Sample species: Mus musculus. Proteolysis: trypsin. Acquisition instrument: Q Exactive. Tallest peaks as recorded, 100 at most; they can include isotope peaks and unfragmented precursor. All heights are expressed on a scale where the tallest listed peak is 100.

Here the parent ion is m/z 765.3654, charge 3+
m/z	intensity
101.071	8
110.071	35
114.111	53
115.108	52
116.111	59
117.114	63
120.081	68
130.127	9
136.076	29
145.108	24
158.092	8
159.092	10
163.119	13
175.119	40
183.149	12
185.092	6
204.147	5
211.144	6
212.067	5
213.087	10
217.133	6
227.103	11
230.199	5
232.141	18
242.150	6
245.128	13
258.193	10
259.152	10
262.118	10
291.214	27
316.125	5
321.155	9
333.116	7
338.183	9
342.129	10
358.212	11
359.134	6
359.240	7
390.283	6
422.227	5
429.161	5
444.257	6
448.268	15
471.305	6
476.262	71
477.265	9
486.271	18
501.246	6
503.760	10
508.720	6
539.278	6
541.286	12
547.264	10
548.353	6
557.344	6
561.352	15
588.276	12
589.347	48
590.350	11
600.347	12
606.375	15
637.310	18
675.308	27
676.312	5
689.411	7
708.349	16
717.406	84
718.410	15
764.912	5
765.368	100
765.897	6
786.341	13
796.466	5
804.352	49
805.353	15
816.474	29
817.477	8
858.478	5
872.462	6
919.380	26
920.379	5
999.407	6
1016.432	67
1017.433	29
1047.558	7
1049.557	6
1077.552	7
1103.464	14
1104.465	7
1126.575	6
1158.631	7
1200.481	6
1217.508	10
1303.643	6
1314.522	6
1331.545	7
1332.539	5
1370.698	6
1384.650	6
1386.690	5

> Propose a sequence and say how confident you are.
[iTRAQ4plex]-SPFLQVFNNSPDESSYYR (confident)

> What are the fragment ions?
175.119 [y1], 338.183 [y2], 501.246 [y3], 588.276 [y4], 675.308 [y5], 804.352 [y6], 919.380 [y7], 1016.432 [y8], 508.720 [y8++], 1103.464 [y9], 1217.508 [y10], 1331.545 [y11], 232.141 [b1], 476.262 [b3], 589.347 [b4], 717.406 [b5], 816.474 [b6], 158.092 [y1-NH3], 321.155 [y2-NH3], 786.341 [y6-H2O], 999.407 [y8-NH3], 1200.481 [y10-NH3], 1314.522 [y11-NH3], 204.147 [a1], 448.268 [a3], 561.352 [a4], 689.411 [a5], 765.368 [parent+++], 185.092 [internal SP], 213.087 [internal PD], 217.133 [internal PF-CO], 242.150 [internal LQ], 245.128 [internal PF], 262.118 [internal FN], 316.125 [internal NNS], 342.129 [internal PDE], 358.212 [internal PFL], 429.161 [internal SPDE], 486.271 [internal PFLQ], 101.071 [imm(Q)], 120.081 [imm(F)], 136.076 [imm(Y)], 145.108 [tag ion], 114.111 [reporter], 115.108 [reporter], 116.111 [reporter], 117.114 [reporter], 477.265 [b3 isotope], 590.350 [b4 isotope], 676.312 [y5 isotope], 718.410 [b5 isotope], 805.353 [y6 isotope], 817.477 [b6 isotope], 920.379 [y7 isotope], 1017.433 [y8 isotope], 1104.465 [y9 isotope], 1332.539 [y11 isotope]

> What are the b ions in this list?
b1, b3, b4, b5 and b6.

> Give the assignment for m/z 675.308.
The m/z 675.308 peak is y5, meaning the last 5 residues (SSYYR), charge 1+.

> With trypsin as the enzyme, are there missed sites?
Count: 0.